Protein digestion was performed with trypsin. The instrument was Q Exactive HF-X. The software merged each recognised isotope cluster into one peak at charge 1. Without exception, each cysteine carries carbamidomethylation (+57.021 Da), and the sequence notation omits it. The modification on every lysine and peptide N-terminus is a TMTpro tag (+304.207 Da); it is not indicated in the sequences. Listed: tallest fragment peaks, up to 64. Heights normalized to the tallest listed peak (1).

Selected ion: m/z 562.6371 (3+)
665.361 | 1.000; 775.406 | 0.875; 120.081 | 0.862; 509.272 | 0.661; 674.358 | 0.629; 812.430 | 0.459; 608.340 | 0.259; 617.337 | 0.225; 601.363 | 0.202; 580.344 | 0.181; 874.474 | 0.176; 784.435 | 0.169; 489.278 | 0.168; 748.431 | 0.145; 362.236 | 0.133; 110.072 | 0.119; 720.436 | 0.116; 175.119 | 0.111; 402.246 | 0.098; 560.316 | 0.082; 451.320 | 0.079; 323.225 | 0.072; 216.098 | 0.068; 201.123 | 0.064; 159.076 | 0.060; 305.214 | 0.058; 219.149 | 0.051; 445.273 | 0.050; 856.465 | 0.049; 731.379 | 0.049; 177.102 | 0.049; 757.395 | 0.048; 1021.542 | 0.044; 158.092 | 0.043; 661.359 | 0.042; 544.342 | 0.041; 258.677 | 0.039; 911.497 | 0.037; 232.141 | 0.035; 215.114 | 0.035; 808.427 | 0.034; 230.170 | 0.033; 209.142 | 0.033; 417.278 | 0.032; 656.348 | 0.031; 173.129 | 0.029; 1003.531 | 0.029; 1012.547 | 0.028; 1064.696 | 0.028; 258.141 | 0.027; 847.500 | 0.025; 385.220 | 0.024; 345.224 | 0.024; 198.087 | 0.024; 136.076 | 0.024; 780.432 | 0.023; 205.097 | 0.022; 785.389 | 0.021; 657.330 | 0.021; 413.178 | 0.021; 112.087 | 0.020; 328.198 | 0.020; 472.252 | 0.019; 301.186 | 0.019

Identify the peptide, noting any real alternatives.
1) GM(+15.99)VGFVTGGASGLGR: 99%

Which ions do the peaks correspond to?
175.119: y1; 232.141: y2; 345.224: y3; 402.246: y4; 489.278: y5; 560.316: y6; 617.337: y7; 674.358: y8; 775.406: y9; 874.474: y10; 1021.542: y11; 362.236: b1; 509.272: b2; 608.340: b3; 665.361: b4; 812.430: b5; 911.497: b6; 1012.547: b7; 158.092: y1-NH3; 215.114: y2-NH3; 328.198: y3-NH3; 385.220: y4-NH3; 472.252: y5-NH3; 656.348: y8-H2O; 657.330: y8-NH3; 757.395: y9-H2O; 856.465: y10-H2O; 1003.531: y11-H2O; 445.273: b2-CH4SO; 544.342: b3-CH4SO; 601.363: b4-CH4SO; 748.431: b5-CH4SO; 847.500: b6-CH4SO; 580.344: a3; 784.435: a5; 159.076: internal TG; 173.129: internal VT-CO; 177.102: internal GF-CO; 198.087: internal TGG-H2O; 201.123: internal VT; 205.097: internal GF; 216.098: internal TGG; 112.087: immonium R-NH3; 120.081: immonium F; 305.214: tag ion

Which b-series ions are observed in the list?
b1, b2, b3, b4, b5, b6 and b7.

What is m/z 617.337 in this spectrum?
The ion at m/z 617.337 is y7, corresponding to the last 7 residues (GASGLGR), charge 1+.

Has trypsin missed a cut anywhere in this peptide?
Missed cleavages: none.

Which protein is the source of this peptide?
3-hydroxyacyl-CoA dehydrogenase type-2 (HSD17B10, A0A9F2KV53), residues 10 to 24.